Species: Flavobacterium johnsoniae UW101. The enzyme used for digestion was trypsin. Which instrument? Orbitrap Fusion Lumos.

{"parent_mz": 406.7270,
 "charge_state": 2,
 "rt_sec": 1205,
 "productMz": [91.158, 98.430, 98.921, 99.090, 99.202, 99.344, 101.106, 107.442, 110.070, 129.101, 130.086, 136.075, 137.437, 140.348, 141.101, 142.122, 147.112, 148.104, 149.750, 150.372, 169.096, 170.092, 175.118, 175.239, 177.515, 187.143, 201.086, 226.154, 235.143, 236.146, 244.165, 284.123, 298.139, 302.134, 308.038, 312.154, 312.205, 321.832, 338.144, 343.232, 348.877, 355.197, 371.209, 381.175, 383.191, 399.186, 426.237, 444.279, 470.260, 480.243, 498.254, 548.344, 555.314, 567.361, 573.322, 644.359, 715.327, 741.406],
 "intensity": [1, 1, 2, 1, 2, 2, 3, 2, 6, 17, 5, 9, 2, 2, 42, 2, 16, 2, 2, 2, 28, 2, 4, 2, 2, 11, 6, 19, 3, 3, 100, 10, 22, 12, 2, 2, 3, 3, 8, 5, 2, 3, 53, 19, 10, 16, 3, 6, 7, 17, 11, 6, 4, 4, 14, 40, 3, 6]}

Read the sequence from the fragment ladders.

Neutral mass 811.439 Da (precursor m/z 406.7270, 2+).

The y series is read from the C-terminus and starts from water plus a proton (19.018):
y1 147.112: +128.094 = K
y2 244.165: +97.053 = P
y3 343.232: +99.067 = V
y4 444.279: +101.047 = T
y5 573.322: +129.043 = E
y6 644.359: +71.037 = A
y7 741.406: +97.047 = P
Subtracting the last y ion from MH+: 71.04 = A

Peptide: APAETVPK | calculated mass: 811.444 Da.

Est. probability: 99%
What each peak is:
101.106  imm. K
129.101  y1-H2O+
130.086  y1-NH3+
141.101  a2+
147.112  y1+
169.096  b2+
201.086  AE internal
226.154  y2-H2O+
244.165  y2+
284.123  AET-H2O internal
298.139  PAE internal
302.134  AET internal
343.232  y3+
371.209  y7++
399.186  PAET internal
444.279  y4+
498.254  PAETV internal
555.314  y5-H2O+
573.322  y5+
644.359  y6+
741.406  y7+